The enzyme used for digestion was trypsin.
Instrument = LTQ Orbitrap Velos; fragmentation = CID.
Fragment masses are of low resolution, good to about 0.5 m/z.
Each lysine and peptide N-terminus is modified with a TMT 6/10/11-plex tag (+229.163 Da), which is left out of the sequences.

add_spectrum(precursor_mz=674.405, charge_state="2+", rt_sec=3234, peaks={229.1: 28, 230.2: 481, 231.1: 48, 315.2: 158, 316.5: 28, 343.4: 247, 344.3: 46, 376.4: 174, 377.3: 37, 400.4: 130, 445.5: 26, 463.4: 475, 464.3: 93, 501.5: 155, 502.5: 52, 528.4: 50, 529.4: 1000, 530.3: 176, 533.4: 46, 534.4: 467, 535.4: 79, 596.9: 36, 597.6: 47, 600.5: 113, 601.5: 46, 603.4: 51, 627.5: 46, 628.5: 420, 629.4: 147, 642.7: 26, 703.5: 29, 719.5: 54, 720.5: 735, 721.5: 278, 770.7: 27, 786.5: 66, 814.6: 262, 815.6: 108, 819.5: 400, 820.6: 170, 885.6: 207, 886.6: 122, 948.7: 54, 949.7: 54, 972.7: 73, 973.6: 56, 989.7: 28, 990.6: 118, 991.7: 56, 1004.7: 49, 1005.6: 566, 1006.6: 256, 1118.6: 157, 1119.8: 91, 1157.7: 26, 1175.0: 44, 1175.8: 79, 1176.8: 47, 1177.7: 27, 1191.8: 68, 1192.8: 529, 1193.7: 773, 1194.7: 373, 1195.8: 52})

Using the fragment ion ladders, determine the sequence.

The precursor ion (m/z 674.405, charge 2+) has a neutral mass of 1346.795 Da.

The y series is read from the C-terminus and starts from water plus a proton (19.018):
y1 376.4: +357.4 = K(+229.16)
y2 463.4: +87.0 = S
y3 534.4: +71.0 = A
y4 720.5: +186.1 = W
y5 819.5: +99.0 = V
y6 948.7: +129.2 = E
y7 1005.6: +56.9 = G
From the last y ion to the whole peptide (MH+): 342.2 = L/I with the terminal +229.16

Reading the b ions from the N-terminus, with a proton (1.007) as the start:
b1 343.4: +342.4 = L/I with the terminal +229.16
b2 400.4: +57.0 = G
b3 529.4: +129.0 = E
b4 628.5: +99.1 = V
b5 814.6: +186.1 = W
b6 885.6: +71.0 = A
b7 972.7: +87.1 = S
From the last b ion up to MH+ less water: 357.1 = K(+229.16)

Peptide: IGEVWASK | calculated mass: 1346.796 Da. These steps cannot tell L from I.

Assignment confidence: secure, 99%
Peak labels:
315.2: a1
343.4: b1
376.4: y1
377.3: y1 isotope
400.4: b2
463.4: y2
464.3: y2 isotope
501.5: a3
529.4: b3
530.3: b3 isotope
534.4: y3
535.4: y3 isotope
600.5: a4
628.5: b4
629.4: b4 isotope
703.5: y4-NH3
720.5: y4
721.5: y4 isotope
786.5: a5
814.6: b5
815.6: b5 isotope
819.5: y5
820.6: y5 isotope
885.6: b6
886.6: b6 isotope
948.7: y6
972.7: b7
973.6: b7 isotope
1005.6: y7
1006.6: y7 isotope